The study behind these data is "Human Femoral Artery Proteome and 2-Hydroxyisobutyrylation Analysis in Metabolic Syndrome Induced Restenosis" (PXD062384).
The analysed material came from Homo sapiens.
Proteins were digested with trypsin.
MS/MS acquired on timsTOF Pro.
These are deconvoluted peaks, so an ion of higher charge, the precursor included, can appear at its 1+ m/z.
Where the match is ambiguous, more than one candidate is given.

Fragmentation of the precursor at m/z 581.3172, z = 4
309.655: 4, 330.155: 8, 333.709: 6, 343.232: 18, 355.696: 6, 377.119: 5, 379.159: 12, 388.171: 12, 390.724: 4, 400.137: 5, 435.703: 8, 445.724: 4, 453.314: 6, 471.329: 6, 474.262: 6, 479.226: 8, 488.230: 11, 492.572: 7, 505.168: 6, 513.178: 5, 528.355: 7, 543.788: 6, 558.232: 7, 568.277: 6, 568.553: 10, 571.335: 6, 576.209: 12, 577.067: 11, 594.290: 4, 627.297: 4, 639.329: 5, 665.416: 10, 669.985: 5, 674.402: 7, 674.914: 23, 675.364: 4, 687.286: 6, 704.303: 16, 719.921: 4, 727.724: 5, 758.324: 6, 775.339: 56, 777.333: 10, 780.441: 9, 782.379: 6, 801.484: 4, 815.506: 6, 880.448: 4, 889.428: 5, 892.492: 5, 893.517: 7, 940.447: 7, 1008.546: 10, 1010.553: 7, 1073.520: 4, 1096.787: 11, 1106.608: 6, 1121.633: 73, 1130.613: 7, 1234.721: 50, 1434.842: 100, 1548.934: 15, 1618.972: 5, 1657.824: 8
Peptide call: AKEC(cam)SQALSLILDIDHGKPVK, almost certain
Modified residues: carbamidomethylation on C4
Chemical formula: C101H172N28O32S
Theoretical neutral mass: 2321.2413 Da
Precursor error: -0.7 ppm
Cleavages seen: 13 of 20
Protein: Platelet-activating factor acetylhydrolase (PLA2G7, Q13093)
Location: 226-246
Organism: Homo sapiens
Neutral mass: 2321.240 Da
Residues the ladder does not order: A1-Q6, P19-K21
Fragment assignments:
343.232 → y3
388.171 → b7^2+
390.724 → y7^2+
435.703 → b8-H2O^2+
471.329 → y4
479.226 → b9-H2O^2+
488.230 → b9^2+
505.168 → internal EC(cam)SQ
528.355 → y5
558.232 → b5-H2O
577.067 → prec-NH3^4+
665.416 → y6
674.402 → y12^2+
687.286 → b6-NH3
704.303 → b6
758.324 → b7-NH3
775.339 → b7
780.441 → y7
889.428 → b16-NH3^2+
893.517 → y8
1008.546 → y9
1121.633 → y10
1234.721 → y11
1434.842 → y13
1618.972 → y15
1657.824 → b15